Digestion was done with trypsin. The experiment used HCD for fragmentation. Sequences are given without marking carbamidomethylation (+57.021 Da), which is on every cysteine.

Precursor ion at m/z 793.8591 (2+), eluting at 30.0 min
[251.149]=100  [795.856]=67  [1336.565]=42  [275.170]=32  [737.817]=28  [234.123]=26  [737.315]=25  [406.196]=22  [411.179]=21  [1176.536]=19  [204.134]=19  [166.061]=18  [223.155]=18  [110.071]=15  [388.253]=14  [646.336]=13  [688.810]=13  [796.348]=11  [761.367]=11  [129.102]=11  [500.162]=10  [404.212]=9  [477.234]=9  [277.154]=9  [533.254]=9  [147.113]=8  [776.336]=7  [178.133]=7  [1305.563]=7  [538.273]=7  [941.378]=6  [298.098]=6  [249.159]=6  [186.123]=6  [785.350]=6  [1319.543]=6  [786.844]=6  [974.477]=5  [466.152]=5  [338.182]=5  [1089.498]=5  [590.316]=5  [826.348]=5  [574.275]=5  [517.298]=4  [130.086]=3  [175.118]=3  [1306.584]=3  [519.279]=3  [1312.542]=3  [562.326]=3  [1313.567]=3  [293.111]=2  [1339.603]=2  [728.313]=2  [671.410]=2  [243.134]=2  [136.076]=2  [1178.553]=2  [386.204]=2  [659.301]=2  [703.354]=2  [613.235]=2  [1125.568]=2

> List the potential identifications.
LHCSDNVDLEEAGK
Conf.: 0.99

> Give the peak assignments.
y1 +K 147.113, y2 +G 204.134, y3 +A 275.170, y4 +E 404.212, y5 +E 533.254, y6 +L 646.336, y7 +D 761.367, y9 +NV 974.477, y10 +D 1089.498, y11 +S 1176.536, y12 +C 1336.565, y13++ +H 737.315, b2 +LH 251.149, b3 +C 411.179, b5 +SD 613.235, b7 +NV 826.348, b8 +D 941.378, b11 +LEE 1312.542, y1-H2O 129.102, y1-NH3 130.086, y2-H2O 186.123, y4-H2O 386.204, y12-NH3 1319.543, y13-H2O++ 728.313, a2 223.155, parent-NH3++ 785.350, LE internal 243.134, HC internal 298.098, imm. H 110.071, y13++ 13C 737.817

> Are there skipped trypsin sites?
Zero.

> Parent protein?
Ataxin-7-like protein 1 (ATXN7L1, Q9ULK2), residues 56 to 69.